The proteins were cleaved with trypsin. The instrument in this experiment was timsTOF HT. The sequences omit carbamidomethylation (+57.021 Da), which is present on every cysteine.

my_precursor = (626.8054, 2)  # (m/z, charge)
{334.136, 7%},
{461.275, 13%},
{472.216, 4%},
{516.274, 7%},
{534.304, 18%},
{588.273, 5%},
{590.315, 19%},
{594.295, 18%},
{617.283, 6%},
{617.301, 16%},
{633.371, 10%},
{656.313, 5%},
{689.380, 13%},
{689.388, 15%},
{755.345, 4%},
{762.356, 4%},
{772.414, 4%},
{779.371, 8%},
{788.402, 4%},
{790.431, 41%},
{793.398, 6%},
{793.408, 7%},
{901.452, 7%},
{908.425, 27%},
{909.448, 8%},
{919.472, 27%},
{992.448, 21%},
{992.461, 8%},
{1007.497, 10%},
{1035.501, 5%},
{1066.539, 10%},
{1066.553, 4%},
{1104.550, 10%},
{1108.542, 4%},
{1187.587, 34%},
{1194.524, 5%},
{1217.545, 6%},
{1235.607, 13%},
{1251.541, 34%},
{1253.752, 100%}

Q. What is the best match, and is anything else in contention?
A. GEFETVESINK [confident, 99%]

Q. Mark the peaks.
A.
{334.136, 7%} b3,
{461.275, 13%} y4,
{472.216, 4%} ?,
{516.274, 7%} ?,
{534.304, 18%} ?,
{588.273, 5%} ?,
{590.315, 19%} y5,
{594.295, 18%} ?,
{617.283, 6%} ?,
{617.301, 16%} ?,
{633.371, 10%} ?,
{656.313, 5%} ?,
{689.380, 13%} y6,
{689.388, 15%} ?,
{755.345, 4%} ?,
{762.356, 4%} ?,
{772.414, 4%} y7-H2O,
{779.371, 8%} ?,
{788.402, 4%} ?,
{790.431, 41%} y7,
{793.398, 6%} ?,
{793.408, 7%} ?,
{901.452, 7%} y8-H2O,
{908.425, 27%} ?,
{909.448, 8%} ?,
{919.472, 27%} y8,
{992.448, 21%} ?,
{992.461, 8%} b9,
{1007.497, 10%} ?,
{1035.501, 5%} ?,
{1066.539, 10%} y9,
{1066.553, 4%} ?,
{1104.550, 10%} ?,
{1108.542, 4%} ?,
{1187.587, 34%} ?,
{1194.524, 5%} ?,
{1217.545, 6%} ?,
{1235.607, 13%} ?,
{1251.541, 34%} ?,
{1253.752, 100%} ?